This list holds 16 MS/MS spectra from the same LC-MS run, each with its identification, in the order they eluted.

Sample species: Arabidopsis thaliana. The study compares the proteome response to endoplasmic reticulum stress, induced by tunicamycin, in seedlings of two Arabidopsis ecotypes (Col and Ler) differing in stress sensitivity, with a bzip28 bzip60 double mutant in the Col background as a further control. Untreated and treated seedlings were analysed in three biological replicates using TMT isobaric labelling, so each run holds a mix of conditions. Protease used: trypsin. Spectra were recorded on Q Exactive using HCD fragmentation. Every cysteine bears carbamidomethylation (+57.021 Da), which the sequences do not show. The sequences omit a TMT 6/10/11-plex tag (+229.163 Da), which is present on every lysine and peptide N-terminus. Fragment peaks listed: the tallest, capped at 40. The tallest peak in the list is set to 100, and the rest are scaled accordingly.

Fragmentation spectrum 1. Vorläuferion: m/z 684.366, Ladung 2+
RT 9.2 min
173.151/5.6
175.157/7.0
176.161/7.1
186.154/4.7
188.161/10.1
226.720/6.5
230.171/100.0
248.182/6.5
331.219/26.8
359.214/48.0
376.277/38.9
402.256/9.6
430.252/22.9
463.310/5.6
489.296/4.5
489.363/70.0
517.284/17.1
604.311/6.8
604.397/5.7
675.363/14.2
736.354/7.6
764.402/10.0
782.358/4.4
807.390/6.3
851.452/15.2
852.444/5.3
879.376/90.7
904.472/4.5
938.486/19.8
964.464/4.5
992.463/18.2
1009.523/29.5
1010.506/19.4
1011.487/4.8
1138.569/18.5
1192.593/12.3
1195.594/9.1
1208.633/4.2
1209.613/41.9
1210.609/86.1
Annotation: tag ion at 230.171; b(6)+ at 879.376; y(2)+ at 489.363; b(1)+ at 359.214; y(1)+ at 376.277; y(7)+ at 1009.523; a(1)+ at 331.219; b(2)+ at 430.252; y(6)+ at 938.486; b(7)+ at 992.463; b(3)+ at 517.284; y(5)+ at 851.452; parent-H2O++ at 675.363; a(2)+ at 402.256; b(4)+ at 604.311; y(5)+ iso1 at 852.444; a(7)+ at 964.464
Shortlist:
* EASSCDLK: 90%
Explained intensity: 65%; Bonds covered: 6 of 7

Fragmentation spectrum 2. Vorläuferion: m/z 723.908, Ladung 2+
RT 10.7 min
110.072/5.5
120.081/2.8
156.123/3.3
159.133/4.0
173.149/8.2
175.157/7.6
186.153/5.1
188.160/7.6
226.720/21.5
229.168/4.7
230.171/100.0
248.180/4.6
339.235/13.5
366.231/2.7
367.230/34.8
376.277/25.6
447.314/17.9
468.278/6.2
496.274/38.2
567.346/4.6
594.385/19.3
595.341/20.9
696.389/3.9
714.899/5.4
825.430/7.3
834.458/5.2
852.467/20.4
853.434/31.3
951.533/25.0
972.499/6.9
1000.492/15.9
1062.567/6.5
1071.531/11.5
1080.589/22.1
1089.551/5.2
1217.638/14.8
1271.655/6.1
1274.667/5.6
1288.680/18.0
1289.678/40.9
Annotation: tag ion at 230.171; b(2)+ at 496.274; b(1)+ at 367.230; b(5)+ at 853.434; y(1)+ at 376.277; y(6)+ at 951.533; y(7)+ at 1080.589; b(3)+ at 595.341; y(5)+ at 852.467; y(3)+ at 594.385; y(2)+ at 447.314; b(6)+ at 1000.492; a(1)+ at 339.235; b(7)+ at 1071.531; a(5)+ at 825.430; a(6)+ at 972.499; y(7)-H2O+ at 1062.567; a(2)+ at 468.278; H immonium at 110.072; parent-H2O++ at 714.899; y(5)-H2O+ at 834.458; a(3)+ at 567.346; F immonium at 120.081
Shortlist:
* HEVEEFAK: 99%
Explained intensity: 73%; Bonds covered: 6 of 7

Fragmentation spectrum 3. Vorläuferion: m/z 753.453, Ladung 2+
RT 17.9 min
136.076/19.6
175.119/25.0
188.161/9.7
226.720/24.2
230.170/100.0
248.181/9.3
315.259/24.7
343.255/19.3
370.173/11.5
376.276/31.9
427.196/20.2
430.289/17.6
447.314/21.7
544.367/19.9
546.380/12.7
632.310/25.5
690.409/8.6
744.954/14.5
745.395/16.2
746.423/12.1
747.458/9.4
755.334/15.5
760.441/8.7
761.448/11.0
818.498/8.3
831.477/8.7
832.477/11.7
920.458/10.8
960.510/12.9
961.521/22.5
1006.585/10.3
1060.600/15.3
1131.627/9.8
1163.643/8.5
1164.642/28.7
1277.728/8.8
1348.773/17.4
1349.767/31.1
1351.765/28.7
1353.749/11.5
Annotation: tag ion at 230.170; y(1)+ at 376.276; a(1)+ at 315.259; y(2)+ at 447.314; b(1)+ at 343.255; b(2)+ at 430.289; b(8)+ at 960.510; y(3)+ at 546.380; b(6)+ at 760.441; b(7)+ at 831.477; y(10)+ at 1163.643
Shortlist:
* ISATSAAEVAK: 90%
Explained intensity: 36%; Bonds covered: 7 of 10

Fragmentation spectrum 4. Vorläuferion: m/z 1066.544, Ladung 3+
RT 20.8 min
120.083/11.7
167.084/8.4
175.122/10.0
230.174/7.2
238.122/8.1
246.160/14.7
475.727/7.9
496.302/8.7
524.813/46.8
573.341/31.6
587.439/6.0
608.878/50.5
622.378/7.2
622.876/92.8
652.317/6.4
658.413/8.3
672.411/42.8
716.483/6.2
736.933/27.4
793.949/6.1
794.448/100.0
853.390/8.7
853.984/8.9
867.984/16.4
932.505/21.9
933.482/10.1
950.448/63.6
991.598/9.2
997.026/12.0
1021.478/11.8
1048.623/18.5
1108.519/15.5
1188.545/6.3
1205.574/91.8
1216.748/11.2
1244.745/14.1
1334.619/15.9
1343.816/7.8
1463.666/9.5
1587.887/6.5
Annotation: b(11)++ at 794.448; b(8)++ at 622.876; y(11)+ at 1205.574; y(8)+ at 950.448; b(6)++ at 524.813; b(9)++ at 672.411; b(7)++ at 573.341; b(10)++ at 736.933; b(13)++ at 932.505; b(6)+ at 1048.623; b(12)++ at 867.984; y(12)+ at 1334.619; y(10)+ at 1108.519; y(2)+ at 246.160; b(8)+ at 1244.745; b(14)++ at 997.026; y(9)+ at 1021.478; F immonium at 120.083; a(8)+ at 1216.748; y(1)+ at 175.122; y(13)+ at 1463.666; b(5)+ at 991.598; y(7)+ at 853.390; b(5)++ at 496.302; y(8)++ at 475.727; b(9)+ at 1343.816; tag ion at 230.174; b(11)+ at 1587.887; y(5)+ at 652.317; y(11)-NH3+ at 1188.545; b(2)+ at 716.483; b(1)+ at 587.439
Shortlist:
* KETSSGPVVEDFEEPSAPSNYNEAR: 99%
Explained intensity: 88%; Bonds covered: 19 of 24

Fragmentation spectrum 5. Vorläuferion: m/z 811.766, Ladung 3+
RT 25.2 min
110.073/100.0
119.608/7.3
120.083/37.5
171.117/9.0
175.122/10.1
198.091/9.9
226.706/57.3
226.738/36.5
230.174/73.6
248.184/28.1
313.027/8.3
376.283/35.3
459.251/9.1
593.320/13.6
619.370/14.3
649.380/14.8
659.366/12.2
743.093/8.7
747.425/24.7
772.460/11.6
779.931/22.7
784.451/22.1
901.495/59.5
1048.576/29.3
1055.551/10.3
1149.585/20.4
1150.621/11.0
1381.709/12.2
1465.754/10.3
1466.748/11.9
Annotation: H immonium at 110.073; tag ion at 230.174; b(6)+ at 901.495; F immonium at 120.083; y(1)+ at 376.283; b(7)+ at 1048.576; y(5)+ at 747.425; y(9)+ at 1149.585; y(3)+ at 619.370; b(8)++ at 593.320; b(10)-H2O+ at 1381.709; b(4)+ at 659.366; b(5)+ at 772.460; b(2)+ at 459.251
Shortlist:
* NDVTLEFHVDDTAGANEK: 99%
Explained intensity: 62%; Bonds covered: 10 of 17

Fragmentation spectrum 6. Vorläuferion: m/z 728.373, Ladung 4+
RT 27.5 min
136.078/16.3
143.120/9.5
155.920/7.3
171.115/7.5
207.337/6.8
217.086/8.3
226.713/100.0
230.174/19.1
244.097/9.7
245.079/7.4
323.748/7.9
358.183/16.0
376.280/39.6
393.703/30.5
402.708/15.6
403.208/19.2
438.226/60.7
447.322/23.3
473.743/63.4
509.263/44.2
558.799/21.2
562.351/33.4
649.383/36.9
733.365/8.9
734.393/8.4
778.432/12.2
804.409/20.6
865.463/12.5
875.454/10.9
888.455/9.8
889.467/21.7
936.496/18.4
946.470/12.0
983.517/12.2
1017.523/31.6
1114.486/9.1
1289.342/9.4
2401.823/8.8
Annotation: y(1)+ at 376.280; y(4)+ at 649.383; y(3)+ at 562.351; b(9)+ at 1017.523; b(6)+ at 804.409; tag ion at 230.174; y(7)+ at 936.496; y(6)+ at 865.463; y(5)+ at 778.432; b(8)+ at 946.470; b(7)+ at 875.454; int(AGD) at 244.097; b(5)+ at 733.365
Shortlist:
* SAEESAAAAVAVAGDASESAASESGEK: 90%
Explained intensity: 33%; Bonds covered: 11 of 26

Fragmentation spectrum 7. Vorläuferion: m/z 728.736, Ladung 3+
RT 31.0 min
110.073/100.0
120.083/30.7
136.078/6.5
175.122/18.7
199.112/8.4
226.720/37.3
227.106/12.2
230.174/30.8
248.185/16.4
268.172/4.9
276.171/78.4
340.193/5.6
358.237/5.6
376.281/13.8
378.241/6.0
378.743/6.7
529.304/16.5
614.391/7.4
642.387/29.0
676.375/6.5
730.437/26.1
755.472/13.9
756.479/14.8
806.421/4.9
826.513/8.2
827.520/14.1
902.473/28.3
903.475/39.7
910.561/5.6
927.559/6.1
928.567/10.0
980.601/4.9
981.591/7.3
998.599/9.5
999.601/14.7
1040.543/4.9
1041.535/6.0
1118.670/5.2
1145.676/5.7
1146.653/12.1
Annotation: H immonium at 110.073; y(2)+ at 276.171; tag ion at 230.174; F immonium at 120.083; b(4)+ at 642.387; y(8)+ at 902.473; y(1)+ at 175.122; b(3)+ at 529.304; b(5)+ at 755.472; int(PE) at 227.106; b(8)+ at 998.599; int(PE-CO) at 199.112; b(6)+ at 826.513; a(4)+ at 614.391; y(6)+ at 676.375; b(7)+ at 927.559; b(9)+ at 1145.676; b(1)+ at 358.237; int(PEL) at 340.193; b(8)-H2O+ at 980.601
Shortlist:
* QGNLLATAFHPELTADTR: 99%
Explained intensity: 62%; Bonds covered: 12 of 17

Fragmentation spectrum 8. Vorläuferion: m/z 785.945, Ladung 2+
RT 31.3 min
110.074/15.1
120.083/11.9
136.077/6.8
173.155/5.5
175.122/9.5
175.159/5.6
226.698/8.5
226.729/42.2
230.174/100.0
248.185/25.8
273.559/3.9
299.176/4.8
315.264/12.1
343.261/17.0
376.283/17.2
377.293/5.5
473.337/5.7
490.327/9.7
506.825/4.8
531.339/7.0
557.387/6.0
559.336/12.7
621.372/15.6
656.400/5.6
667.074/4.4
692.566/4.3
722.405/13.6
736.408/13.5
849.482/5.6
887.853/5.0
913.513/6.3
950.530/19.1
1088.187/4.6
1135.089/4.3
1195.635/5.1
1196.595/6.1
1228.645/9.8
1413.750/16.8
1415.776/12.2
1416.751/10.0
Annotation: tag ion at 230.174; b(6)+ at 950.530; y(1)+ at 376.283; b(1)+ at 343.261; y(3)+ at 621.372; b(4)+ at 722.405; y(4)+ at 736.408; b(3)+ at 559.336; a(1)+ at 315.264; y(8)+ at 1228.645; y(2)+ at 490.327; a(3)+ at 531.339; Y immonium at 136.077; y(5)+ at 849.482; y(1)+ iso1 at 377.293; b(8)+ at 1195.635
Shortlist:
* ISEYLDMNK: 99%
Explained intensity: 54%; Bonds covered: 7 of 8

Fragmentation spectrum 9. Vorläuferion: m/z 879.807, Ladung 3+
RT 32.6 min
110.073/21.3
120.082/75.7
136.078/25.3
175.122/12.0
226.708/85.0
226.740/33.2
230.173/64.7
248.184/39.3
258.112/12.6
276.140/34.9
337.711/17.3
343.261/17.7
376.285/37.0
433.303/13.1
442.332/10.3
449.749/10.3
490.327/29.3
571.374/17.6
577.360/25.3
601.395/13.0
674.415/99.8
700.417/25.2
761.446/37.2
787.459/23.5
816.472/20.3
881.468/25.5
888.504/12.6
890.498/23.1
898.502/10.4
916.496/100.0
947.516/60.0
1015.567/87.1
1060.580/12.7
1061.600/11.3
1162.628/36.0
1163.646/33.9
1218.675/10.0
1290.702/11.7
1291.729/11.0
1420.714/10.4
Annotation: b(6)+ at 916.496; y(5)+ at 674.415; b(7)+ at 1015.567; F immonium at 120.082; tag ion at 230.173; y(8)+ at 947.516; y(6)+ at 761.446; y(1)+ at 376.285; b(8)+ at 1162.628; int(FQ) at 276.140; b(8)+ iso1 at 1163.646; y(3)+ at 490.327; y(4)+ at 577.360; b(4)+ at 700.417; b(5)+ at 787.459; y(7)+ at 890.498; b(1)+ at 343.261; b(3)+ at 571.374; y(5)++ at 337.711; y(2)+ at 433.303; int(QE) at 258.112; a(6)+ at 888.504; b(9)+ at 1290.702; b(2)+ at 442.332; y(11)+ at 1218.675
Shortlist:
* LVEESEVFQEGTIGESPSGGK: 99%
Explained intensity: 73%; Bonds covered: 18 of 20

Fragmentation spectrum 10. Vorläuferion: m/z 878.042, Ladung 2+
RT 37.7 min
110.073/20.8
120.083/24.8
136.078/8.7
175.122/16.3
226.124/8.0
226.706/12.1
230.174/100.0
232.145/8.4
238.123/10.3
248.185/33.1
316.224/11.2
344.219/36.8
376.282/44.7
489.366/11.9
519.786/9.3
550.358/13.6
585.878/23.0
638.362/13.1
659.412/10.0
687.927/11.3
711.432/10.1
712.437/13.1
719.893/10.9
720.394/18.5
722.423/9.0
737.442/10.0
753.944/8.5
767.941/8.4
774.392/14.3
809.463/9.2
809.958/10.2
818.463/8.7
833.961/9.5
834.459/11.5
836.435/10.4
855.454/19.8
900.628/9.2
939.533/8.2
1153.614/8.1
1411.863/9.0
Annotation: tag ion at 230.174; y(1)+ at 376.282; b(1)+ at 344.219; b(6)+ at 855.454; y(2)+ at 489.366; a(1)+ at 316.224; y(6)+ at 900.628; b(5)-H2O+ at 722.423; y(11)+ at 1411.863; b(9)+ at 1153.614
Shortlist:
* NPEGIDINALIK: 90%
Explained intensity: 40%; Bonds covered: 5 of 11

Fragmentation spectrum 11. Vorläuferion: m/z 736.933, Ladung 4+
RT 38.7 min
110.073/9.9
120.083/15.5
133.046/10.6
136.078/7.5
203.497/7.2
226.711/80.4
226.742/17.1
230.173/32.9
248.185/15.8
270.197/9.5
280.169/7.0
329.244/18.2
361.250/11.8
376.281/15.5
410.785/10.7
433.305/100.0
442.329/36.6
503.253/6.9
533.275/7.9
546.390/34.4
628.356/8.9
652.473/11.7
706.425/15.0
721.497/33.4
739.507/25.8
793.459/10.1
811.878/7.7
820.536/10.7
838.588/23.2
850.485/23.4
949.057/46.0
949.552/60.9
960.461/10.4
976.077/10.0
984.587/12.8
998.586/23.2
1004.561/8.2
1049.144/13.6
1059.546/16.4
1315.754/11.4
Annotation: y(2)+ at 433.305; y(7)+ at 949.552; b(14)++ at 949.057; b(2)+ at 442.329; y(3)+ at 546.390; b(5)-H2O+ at 721.497; tag ion at 230.173; b(5)+ at 739.507; y(6)+ at 850.485; b(15)++ at 998.586; b(6)+ at 838.588; b(1)+ at 329.244; y(1)+ at 376.281; y(4)+ at 706.425; b(4)+ at 652.473; C(cam) immonium at 133.046; y(5)+ at 793.459
Shortlist:
* VLPISVVGGDKDEEVVGSCLGK: 99%
Explained intensity: 62%; Bonds covered: 13 of 21

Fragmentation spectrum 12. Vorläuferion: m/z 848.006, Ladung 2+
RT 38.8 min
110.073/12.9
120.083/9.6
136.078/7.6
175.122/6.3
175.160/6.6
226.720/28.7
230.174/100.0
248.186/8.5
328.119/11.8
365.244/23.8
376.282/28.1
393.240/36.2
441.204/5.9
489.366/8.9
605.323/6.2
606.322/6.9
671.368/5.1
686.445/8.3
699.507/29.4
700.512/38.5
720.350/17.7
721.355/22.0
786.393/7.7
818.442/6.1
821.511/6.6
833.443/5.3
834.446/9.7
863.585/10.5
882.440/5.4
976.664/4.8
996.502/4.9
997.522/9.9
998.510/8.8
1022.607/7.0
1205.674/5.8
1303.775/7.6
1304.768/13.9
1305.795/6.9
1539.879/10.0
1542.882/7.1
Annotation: tag ion at 230.174; b(1)+ at 393.240; y(4)+ at 699.507; y(1)+ at 376.282; a(1)+ at 365.244; b(4)+ at 720.350; int(PDD) at 328.119; y(2)+ at 489.366; Y immonium at 136.078; b(3)+ at 605.323; int(PDDI) at 441.204; b(5)+ at 833.443; b(6)+ at 996.502
Shortlist:
* YPDDIYPLLK: 99%
Explained intensity: 50%; Bonds covered: 7 of 9

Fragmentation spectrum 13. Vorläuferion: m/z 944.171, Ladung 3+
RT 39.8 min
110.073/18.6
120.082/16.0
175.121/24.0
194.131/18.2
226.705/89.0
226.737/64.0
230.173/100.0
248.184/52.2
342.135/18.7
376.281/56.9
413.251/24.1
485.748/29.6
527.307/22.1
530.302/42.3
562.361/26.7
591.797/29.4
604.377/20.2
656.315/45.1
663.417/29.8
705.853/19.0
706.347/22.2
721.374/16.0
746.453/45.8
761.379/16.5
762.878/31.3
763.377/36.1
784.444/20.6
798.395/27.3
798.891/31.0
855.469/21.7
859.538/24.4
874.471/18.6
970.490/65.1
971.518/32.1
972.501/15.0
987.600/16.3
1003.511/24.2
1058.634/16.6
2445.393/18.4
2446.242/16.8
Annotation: tag ion at 230.173; b(6)+ at 970.490; y(1)+ at 376.281; y(4)-CH4SO+ at 746.453; b(9)++ at 656.315; b(2)+ at 530.302; b(11)++ iso1 at 763.377; b(11)++ at 762.878; b(12)++ iso1 at 798.891; y(3)+ at 663.417; b(6)++ at 485.748; b(8)++ at 591.797; b(12)++ at 798.395; y(2)+ at 562.361; y(5)-CH4SO+ at 859.538; b(10)++ iso1 at 706.347; b(5)+ at 855.469; b(10)++ at 705.853; int(PDE) at 342.135; H immonium at 110.073; y(7)-CH4SO+ at 1058.634; y(6)-CH4SO+ at 987.600
Shortlist:
* YHPEVDPDEVNALAQLM(+15.99)TWK: 99%
Explained intensity: 60%; Bonds covered: 11 of 19

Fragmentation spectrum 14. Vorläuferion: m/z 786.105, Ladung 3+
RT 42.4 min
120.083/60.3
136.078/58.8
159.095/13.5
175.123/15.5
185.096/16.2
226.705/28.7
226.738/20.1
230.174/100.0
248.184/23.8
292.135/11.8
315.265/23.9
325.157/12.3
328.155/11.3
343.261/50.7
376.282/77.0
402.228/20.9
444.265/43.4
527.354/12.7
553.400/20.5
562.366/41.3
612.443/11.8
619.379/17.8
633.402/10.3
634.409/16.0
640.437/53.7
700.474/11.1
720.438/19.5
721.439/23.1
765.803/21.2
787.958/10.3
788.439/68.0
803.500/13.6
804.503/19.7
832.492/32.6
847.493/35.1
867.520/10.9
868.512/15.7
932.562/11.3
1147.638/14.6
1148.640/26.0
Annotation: tag ion at 230.174; y(1)+ at 376.282; F immonium at 120.083; Y immonium at 136.078; b(4)+ at 640.437; b(1)+ at 343.261; y(2)+ at 562.366; a(1)+ at 315.265; y(4)+ at 720.438; int(PS) at 185.096; b(8)+ at 1147.638; b(5)+ at 803.500; W immonium at 159.095; b(3)+ at 527.354; int(YQ) at 292.135; a(4)+ at 612.443; y(5)+ at 867.520; y(3)+ at 633.402
Shortlist:
* LPSLYQTDPSGTFSAWK: 99%
Explained intensity: 54%; Bonds covered: 10 of 16

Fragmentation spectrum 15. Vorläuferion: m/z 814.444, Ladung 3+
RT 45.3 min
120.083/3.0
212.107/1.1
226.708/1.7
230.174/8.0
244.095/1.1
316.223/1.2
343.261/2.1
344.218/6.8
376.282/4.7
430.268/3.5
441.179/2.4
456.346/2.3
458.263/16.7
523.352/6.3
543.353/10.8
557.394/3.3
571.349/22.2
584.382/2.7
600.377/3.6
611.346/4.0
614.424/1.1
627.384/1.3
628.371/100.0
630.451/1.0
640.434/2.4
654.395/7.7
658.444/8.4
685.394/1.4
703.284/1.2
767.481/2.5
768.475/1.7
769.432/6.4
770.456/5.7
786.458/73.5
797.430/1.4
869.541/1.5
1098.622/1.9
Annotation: b(4)+ at 658.444; tag ion at 230.174; y(3)+ at 654.395; y(2)+ at 523.352; y(1)+ at 376.282; b(3)+ at 557.394; F immonium at 120.083; y(4)+ at 767.481; b(4)-H2O+ at 640.434; b(2)+ at 456.346; b(1)+ at 343.261; b(8)+ at 1098.622; y(4)+ iso1 at 768.475; b(6)+ at 869.541; a(4)+ at 630.451
Shortlist:
* LLTTPNNDFDADQLMFK: 90%
Explained intensity: 17%; Bonds covered: 10 of 16

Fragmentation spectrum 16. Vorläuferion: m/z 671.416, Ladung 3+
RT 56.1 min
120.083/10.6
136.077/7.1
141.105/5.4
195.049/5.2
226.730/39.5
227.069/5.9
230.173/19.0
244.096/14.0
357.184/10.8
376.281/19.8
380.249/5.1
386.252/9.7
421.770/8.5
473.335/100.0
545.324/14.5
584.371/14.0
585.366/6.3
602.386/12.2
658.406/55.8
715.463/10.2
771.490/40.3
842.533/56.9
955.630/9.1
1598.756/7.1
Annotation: y(2)+ at 473.335; b(6)+ at 842.533; b(4)+ at 658.406; b(5)+ at 771.490; y(1)+ at 376.281; tag ion at 230.173; b(3)+ at 545.324; y(3)-H2O+ at 584.371; int(QD) at 244.096; y(3)+ at 602.386; int(LQD) at 357.184; y(4)+ at 715.463; b(7)+ at 955.630; y(3)-H2O+ iso1 at 585.366
Shortlist:
* DTVLLALQDVLEPK: 99%
Explained intensity: 79%; Bonds covered: 9 of 13